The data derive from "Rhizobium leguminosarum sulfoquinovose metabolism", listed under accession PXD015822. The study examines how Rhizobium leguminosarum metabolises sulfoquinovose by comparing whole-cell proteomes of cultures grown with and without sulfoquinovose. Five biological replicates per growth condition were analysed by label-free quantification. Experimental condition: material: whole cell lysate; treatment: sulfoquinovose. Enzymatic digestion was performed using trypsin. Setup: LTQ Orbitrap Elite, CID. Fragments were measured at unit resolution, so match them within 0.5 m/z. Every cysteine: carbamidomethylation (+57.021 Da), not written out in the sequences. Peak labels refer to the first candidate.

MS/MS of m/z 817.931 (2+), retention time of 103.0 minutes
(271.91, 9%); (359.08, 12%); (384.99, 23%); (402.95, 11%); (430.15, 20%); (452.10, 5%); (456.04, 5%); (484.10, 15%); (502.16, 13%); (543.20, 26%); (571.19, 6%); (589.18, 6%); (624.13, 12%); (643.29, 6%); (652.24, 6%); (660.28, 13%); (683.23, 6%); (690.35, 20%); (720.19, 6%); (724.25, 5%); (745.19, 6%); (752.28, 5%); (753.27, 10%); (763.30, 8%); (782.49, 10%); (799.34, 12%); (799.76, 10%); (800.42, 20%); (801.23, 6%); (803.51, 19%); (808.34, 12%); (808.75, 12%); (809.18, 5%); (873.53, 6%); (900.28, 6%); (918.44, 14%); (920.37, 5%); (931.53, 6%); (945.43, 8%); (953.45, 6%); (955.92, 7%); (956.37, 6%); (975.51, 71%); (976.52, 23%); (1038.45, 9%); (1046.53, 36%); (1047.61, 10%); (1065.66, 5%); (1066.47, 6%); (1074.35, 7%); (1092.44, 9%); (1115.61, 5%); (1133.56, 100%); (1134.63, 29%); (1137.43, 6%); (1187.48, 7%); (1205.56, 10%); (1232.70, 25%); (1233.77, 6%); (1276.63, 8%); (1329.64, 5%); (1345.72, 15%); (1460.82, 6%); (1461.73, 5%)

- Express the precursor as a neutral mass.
  Computed: 1633.847 Da. Method: (m/z − 1.00728) × 2.

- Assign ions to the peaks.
  271.91	b2-H2O
359.08	y3
384.99	b3-H2O
430.15	y4
484.10	b4-H2O
502.16	b4
543.20	y5
571.19	b5-H2O
589.18	b5
660.28	b6
690.35	y6
753.27	y14^2
803.51	y7
808.75	prec-H2O^2
918.44	y8
945.43	b9
975.51	y9
976.52	y9 isotope
1046.53	y10
1047.61	y10 isotope
1074.35	b10-H2O
1092.44	b10
1115.61	y11-H2O
1133.56	y11
1134.63	y11 isotope
1187.48	b11-H2O
1205.56	b11
1232.70	y12
1233.77	y12 isotope
1276.63	b12
1329.64	b13-H2O
1345.72	y13
1460.82	b14
1461.73	b14 isotope

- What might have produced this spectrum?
  ECLVSAGDLFIAAIR (confident, 99%)

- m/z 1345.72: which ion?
  The peak at m/z 1345.72 is assigned to y13, which represents the last 13 residues (LVSAGDLFIAAIR), charge 1+.